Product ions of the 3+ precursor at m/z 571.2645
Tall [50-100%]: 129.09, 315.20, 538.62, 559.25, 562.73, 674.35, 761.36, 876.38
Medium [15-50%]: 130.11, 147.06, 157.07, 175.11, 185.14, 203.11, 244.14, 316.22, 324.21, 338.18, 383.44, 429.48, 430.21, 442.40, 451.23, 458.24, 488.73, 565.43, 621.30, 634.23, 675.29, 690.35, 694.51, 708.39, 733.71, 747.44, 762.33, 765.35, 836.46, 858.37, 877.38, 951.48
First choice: AEHLGLSGADSDEDPAK
Assignment confidence: 99%
Mods: none; Molecular formula: C70H110N20O30; Share of listed intensity explained: 63%; Backbone bonds with an ion: 12 of 16; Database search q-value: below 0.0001; Source protein: Protein cordon-bleu (Cobl, Q5NBX1); Residues: 262-278; Order taken from the database: A1-H3, G5-L6, P15-A16
Interpreted peaks: 315.20: y3, 761.36: y7, 876.38: y8, 129.09: y1-H2O, 674.35: y6, 559.25: y5, 765.35: b8, 621.30: b6, 565.43: parent-H2O^3+, 708.39: b7, 877.38: y8 isotope, 762.33: y7 isotope, 147.06: y1, 338.18: b3, 836.46: b9, 675.29: y6 isotope, 430.21: y4, 858.37: y8-H2O, 451.23: b4, 690.35: b7-H2O or b14-H2O^2+, 951.48: b10, 383.44: b8^2+

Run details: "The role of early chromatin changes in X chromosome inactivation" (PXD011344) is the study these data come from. organism=Mus musculus. The proteins underwent trypsin digestion. MS2 spectra: HCD, acquired on Orbitrap Fusion. Fragment masses are of low resolution, good to about 0.5 m/z.